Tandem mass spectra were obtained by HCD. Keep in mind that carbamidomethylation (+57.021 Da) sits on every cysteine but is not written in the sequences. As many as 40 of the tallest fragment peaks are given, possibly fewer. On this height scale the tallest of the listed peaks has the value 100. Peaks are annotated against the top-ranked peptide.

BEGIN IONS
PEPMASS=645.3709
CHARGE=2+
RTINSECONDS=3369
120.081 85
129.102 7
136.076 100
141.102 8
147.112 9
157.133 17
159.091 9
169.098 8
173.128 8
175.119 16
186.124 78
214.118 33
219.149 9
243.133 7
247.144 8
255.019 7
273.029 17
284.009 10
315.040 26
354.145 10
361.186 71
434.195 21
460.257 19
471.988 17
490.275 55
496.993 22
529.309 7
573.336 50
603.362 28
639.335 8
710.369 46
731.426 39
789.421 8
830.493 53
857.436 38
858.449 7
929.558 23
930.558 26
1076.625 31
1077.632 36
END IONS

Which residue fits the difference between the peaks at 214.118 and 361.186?
The separation is 147.068, consistent with phenylalanine (F) at residue mass 147.068.

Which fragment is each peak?
y1 +R at 175.119; y4 +PAF at 490.275; y5 +L at 603.362; y6 +Q at 731.426; y7 +V at 830.493; y8 +V at 929.558; y9 +F at 1076.625; b2 +NV at 214.118; b3 +F at 361.186; b4 +V at 460.257; a2 at 186.124; int(PA-CO) at 141.102; int(PA) at 169.098; int(VF-CO) at 219.149; int(VF) at 247.144; imm F at 120.081; y8 13C at 930.558; y9 13C at 1077.632

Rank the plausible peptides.
NVFVVQLPAFR (firm)

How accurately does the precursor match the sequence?
theoretical_mz=645.3719; error=-1.5 ppm.

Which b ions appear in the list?
b2, b3 and b4.

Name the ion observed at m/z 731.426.
Ion y6 is the peak at m/z 731.426: the last 6 residues (QLPAFR), charge 1+.

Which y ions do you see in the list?
y1, y4, y5, y6, y7, y8 and y9.